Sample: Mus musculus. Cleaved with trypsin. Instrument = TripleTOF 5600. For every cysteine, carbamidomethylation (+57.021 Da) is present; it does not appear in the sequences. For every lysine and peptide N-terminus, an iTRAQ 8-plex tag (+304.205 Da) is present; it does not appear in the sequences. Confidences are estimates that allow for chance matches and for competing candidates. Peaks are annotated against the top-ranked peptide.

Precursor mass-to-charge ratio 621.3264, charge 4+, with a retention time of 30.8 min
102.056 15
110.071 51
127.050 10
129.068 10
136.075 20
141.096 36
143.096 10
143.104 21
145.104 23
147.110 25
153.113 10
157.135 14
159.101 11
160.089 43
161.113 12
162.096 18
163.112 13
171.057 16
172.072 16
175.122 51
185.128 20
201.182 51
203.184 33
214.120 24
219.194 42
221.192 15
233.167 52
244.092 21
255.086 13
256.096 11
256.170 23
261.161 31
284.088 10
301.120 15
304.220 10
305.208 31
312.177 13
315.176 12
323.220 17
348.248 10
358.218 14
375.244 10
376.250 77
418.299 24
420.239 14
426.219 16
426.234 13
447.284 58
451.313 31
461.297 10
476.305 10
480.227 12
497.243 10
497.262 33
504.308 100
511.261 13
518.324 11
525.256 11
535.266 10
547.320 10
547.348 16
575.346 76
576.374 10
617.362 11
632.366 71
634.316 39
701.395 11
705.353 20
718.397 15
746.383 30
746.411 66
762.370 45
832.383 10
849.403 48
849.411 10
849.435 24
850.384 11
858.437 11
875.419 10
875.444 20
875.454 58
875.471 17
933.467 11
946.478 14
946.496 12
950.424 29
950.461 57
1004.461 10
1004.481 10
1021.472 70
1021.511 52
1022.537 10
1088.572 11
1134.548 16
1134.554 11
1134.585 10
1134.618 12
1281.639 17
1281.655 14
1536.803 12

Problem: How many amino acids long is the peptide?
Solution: It has 23 residues.

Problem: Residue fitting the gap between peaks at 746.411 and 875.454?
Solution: The two peaks differ by 129.043; this matches glutamate (E), residue mass 129.043.

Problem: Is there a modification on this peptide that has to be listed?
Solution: Nope.

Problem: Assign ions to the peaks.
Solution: 175.122 y1 | 312.177 y2 | 426.219 y3 | 497.262 y4 | 634.316 y5 | 705.353 y6 | 762.370 y7 | 849.411 y8 | 950.461 y9 | 1021.511 y10 | 1134.585 y11 | 1281.639 y12 | 1536.803 y15 | 376.250 b1 | 447.284 b2 | 504.308 b3 | 575.346 b4 | 632.366 b5 | 746.411 b6 | 875.454 b7 | 946.496 b8 | 1088.572 b10 | 480.227 y4-NH3 | 832.383 y8-NH3 | 1004.461 y10-NH3 | 858.437 b7-NH3 | 348.248 a1 | 476.305 a3 | 547.348 a4 | 129.068 internal-AG | 157.135 internal-AL-CO | 172.072 internal-GN | 185.128 internal-AL | 214.120 internal-AAA | 233.167 internal-LF-CO | 244.092 internal-NE | 261.161 internal-LF | 102.056 Imm-E | 110.071 Imm-H

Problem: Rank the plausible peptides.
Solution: AAGAGNEAAALFLATSGAHANHR (very high)